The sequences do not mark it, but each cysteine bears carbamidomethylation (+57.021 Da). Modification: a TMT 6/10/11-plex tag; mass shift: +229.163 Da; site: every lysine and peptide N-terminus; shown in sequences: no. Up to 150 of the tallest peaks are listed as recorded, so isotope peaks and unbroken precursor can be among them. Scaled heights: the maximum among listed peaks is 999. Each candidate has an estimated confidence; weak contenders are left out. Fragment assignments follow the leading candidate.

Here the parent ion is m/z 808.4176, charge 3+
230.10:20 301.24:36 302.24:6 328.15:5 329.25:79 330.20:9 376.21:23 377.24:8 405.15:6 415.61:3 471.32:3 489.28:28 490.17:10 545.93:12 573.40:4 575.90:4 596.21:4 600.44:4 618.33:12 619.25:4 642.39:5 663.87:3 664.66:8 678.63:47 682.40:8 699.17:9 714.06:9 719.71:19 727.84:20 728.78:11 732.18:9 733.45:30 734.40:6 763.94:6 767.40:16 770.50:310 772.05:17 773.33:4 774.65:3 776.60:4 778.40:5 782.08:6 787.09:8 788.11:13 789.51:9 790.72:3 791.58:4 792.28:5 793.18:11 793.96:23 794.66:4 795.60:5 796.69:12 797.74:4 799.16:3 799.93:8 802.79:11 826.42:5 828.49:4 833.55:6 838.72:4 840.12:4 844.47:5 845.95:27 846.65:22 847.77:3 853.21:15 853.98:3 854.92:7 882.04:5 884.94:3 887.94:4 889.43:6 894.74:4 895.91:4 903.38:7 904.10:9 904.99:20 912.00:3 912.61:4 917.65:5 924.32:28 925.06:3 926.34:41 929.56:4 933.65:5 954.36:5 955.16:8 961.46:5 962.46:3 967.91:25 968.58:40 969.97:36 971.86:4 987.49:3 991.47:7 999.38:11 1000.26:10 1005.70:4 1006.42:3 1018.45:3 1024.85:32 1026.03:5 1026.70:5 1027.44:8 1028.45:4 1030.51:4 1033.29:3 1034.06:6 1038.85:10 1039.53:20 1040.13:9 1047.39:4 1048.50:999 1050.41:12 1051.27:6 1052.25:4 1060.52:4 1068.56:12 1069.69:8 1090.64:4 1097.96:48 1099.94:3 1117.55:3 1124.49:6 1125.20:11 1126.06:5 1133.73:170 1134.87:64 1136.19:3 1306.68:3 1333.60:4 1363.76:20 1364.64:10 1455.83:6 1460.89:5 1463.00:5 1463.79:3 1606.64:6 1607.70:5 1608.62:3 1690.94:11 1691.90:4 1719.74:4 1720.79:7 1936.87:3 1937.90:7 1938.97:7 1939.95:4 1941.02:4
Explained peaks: a1 at 301.24 | b1 at 329.25 | y1 at 376.21 | y1 M+1 at 377.24 | y2 at 489.28 | y2 M+1 at 490.17 | b10^2 at 678.63 | b11^2 at 727.84 | b4 at 733.45 | b4 M+1 at 734.40 | y13^2 at 845.95 | y14^2 at 926.34 | b15^2 at 967.91 | b16^2 at 1024.85 | y16^2 at 1048.50
Suggested sequence: VPFCPMVGSEVYSTEIK with a sodium ion in place of a proton (+21.982 Da) (unlocalised) (confidence 90%)

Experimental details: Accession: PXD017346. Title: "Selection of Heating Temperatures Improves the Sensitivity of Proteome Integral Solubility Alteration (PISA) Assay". Derived from Homo sapiens. Sample details: material: cell line lysate. Cleaved with trypsin. Fragment spectra were generated by CID and measured on Orbitrap Fusion. Fragment m/z values are accurate only to about 0.5.